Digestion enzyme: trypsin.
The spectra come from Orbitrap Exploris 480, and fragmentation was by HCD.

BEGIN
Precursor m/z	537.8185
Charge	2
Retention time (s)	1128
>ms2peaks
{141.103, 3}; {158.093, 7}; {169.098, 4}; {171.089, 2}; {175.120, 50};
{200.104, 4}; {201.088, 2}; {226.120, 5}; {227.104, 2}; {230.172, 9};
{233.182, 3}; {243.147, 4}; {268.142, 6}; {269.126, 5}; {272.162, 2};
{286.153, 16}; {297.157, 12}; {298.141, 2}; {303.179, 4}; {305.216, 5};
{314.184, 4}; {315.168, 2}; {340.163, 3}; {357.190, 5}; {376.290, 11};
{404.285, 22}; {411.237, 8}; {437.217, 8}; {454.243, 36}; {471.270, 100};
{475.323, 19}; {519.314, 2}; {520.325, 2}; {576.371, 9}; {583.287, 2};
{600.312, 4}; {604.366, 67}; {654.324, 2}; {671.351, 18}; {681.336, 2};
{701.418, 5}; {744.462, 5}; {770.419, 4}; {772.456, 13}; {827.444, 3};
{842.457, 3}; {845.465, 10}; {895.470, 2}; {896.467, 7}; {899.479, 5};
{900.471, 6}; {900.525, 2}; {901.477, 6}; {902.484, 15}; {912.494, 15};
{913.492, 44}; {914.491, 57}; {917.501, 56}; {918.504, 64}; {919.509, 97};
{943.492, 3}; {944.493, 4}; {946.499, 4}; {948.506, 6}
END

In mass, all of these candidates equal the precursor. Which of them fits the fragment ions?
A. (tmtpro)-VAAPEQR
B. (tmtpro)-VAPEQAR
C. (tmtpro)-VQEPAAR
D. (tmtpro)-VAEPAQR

Which one? D, (tmtpro)-VAEPAQR.

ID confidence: near certain
Identified fragments: 175.120 y1, 303.179 y2, 471.270 y4, 600.312 y5, 671.351 y6, 404.285 b1, 475.323 b2, 604.366 b3, 701.418 b4, 772.456 b5, 158.093 y1-NH3, 286.153 y2-NH3, 357.190 y3-NH3, 454.243 y4-NH3, 583.287 y5-NH3, 654.324 y6-NH3, 376.290 a1, 576.371 a3, 744.462 a5, 141.103 int(PA-CO), 169.098 int(PA), 200.104 int(AQ), 201.088 int(AE), 227.104 int(EP), 297.157 int(PAQ), 298.141 int(AEP), 305.216 tag ion